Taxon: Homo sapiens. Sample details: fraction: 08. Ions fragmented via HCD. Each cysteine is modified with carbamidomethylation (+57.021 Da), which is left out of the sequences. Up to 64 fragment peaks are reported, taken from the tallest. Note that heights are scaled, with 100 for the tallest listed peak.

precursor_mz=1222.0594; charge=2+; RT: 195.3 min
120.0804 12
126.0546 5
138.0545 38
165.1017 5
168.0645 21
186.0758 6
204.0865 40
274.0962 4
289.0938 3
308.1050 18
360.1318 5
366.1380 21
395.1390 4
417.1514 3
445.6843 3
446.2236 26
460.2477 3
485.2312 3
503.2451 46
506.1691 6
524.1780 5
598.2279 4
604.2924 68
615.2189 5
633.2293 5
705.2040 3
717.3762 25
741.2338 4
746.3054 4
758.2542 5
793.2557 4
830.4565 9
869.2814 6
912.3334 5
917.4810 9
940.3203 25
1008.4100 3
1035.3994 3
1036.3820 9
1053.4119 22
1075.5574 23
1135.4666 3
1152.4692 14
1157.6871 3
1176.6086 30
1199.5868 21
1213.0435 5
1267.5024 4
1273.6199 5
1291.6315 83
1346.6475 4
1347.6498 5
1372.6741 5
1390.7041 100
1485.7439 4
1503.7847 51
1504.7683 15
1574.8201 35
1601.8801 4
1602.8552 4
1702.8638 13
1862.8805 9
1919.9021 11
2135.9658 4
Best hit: FCSEGCQAIVDTGTSLITGPSDK
Certainty: very strong, 99%
Mass error: -0.0 ppm
Explained intensity: 74%
Organism: Homo sapiens
Residues whose order the peaks leave open: F1-C2, G13-T14, P20-K23
Peak labels: 120.0804 is imm(F), 289.0938 is CQ internal, 308.1050 is b2+, 360.1318 is CQA internal, 395.1390 is b3+, 417.1514 is GCQA internal, 446.2236 is y4+, 485.2312 is y5-H2O+, 503.2451 is y5+, 506.1691 is b4-H2O+, 524.1780 is b4+, 604.2924 is y6+, 717.3762 is y7+, 741.2338 is b6+, 830.4565 is y8+, 869.2814 is b7+, 912.3334 is a8+, 917.4810 is y9+, 940.3203 is b8+, 1035.3994 is b9-H2O+, 1036.3820 is b9-NH3+, 1053.4119 is b9+, 1075.5574 is y11+, 1135.4666 is b10-NH3+, 1152.4692 is b10+, 1176.6086 is y12+, 1213.0435 is precursor-H2O++, 1267.5024 is b11+, 1273.6199 is y13-H2O+, 1291.6315 is y13+, 1372.6741 is y14-H2O+, 1390.7041 is y14+, 1503.7847 is y15+, 1574.8201 is y16+, 1702.8638 is y17+, 1862.8805 is y18+, 1919.9021 is y19+